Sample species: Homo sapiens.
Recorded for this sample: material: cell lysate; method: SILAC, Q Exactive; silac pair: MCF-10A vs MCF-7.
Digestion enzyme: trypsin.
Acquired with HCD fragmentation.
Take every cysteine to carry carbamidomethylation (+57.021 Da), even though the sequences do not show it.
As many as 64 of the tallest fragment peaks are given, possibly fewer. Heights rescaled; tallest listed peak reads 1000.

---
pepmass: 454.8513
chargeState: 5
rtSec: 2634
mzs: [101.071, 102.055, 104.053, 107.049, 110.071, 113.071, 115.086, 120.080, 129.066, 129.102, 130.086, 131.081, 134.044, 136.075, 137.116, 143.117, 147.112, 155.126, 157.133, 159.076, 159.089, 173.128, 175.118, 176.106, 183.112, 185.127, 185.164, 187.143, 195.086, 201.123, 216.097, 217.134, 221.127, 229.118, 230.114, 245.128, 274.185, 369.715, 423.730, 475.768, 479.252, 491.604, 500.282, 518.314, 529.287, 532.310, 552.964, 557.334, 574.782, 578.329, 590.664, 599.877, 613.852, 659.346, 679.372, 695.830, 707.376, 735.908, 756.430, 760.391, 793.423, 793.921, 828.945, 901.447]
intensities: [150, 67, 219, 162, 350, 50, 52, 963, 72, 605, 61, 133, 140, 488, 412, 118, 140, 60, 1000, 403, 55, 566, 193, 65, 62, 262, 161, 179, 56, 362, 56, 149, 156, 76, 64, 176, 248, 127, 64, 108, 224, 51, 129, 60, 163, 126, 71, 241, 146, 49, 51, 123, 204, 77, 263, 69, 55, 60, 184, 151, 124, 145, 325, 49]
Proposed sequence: AITGASLADIMAKRN[Deamidated]QKPEVR
Certainty: 90%
Not ruled out: AITGASLADIMAKRNQ[Deamidated]KPEVR (prob. 10%)
Chemical formula: C96H168N30O31S; Calculated mass: 2269.2213 Da; Precursor error: -0.5 ppm; Explained intensity: 35%; Backbone bonds with an ion: 12 of 20; Species: Homo sapiens; Observed mass: 2269.220 Da
Fragment assignments (first sequence): 175.118 y1; 274.185 y2; 500.282 y4; 756.430 y6; 578.329 y9^2; 613.852 y10^2; 679.372 y11^2; 735.908 y12^2; 793.423 y13^2; 529.287 y13^3; 828.945 y14^2; 552.964 y14^3; 590.664 y15^3; 185.127 b2; 369.715 y6-H2O^2; 157.133 a2; 216.097 int. GAS; 230.114 int. TGA; 101.071 Imm-Q; 102.055 Imm-E; 104.053 Imm-M; 793.921 y13^2+i